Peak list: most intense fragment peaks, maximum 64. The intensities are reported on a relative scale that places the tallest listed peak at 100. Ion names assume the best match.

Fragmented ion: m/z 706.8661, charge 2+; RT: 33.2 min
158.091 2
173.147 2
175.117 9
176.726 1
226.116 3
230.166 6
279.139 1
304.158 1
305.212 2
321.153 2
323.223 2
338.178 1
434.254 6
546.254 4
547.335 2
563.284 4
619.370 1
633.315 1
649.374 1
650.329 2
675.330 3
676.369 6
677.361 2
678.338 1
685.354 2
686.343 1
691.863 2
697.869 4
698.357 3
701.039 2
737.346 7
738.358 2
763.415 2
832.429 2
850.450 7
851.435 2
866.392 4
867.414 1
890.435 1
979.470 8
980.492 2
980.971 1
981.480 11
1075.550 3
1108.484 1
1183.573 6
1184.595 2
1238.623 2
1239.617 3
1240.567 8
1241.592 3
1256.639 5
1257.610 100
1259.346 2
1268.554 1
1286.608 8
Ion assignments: 175.117 = y1 +R, 338.178 = y2 +Y, 563.284 = y4 +PQ, 650.329 = y5 +S, 737.346 = y6 +S, 866.392 = y7 +E, 979.470 = y8 +I, 434.254 = b1 +(tmtpro)-E, 547.335 = b2 +I, 676.369 = b3 +E, 763.415 = b4 +S, 850.450 = b5 +S, 1075.550 = b7 +PQ, 1238.623 = b8 +Y, 158.091 = y1-17, 321.153 = y2-17, 546.254 = y4-17, 832.429 = b5-18, 697.869 = precursor-18^2, 698.357 = precursor-17^2, 305.212 = whole tag
Rank 1: (tmtpro)-EIESSPQYR
Confidence: confident
Mods: a TMTpro tag on the N-terminus; Molecular formula: C55[13C]7H98N14[15N]2O21; Calculated monoisotopic mass: 1411.7268 Da; Precursor mass error: -6.5 ppm; Bonds covered: 7 of 8; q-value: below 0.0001; Precursor neutral mass: 1411.718 Da; Stretches of unproven order: P6-Q7

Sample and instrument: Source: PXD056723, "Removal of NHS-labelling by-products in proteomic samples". Organisms in this study: Homo sapiens and Bos taurus. Experimental condition: strain: Expi293; material: cell line tryptic peptides; treatment: Tris quench. Cleavage enzyme: trypsin. The fragmentation method was HCD, and the measurements were made on Orbitrap Ascend.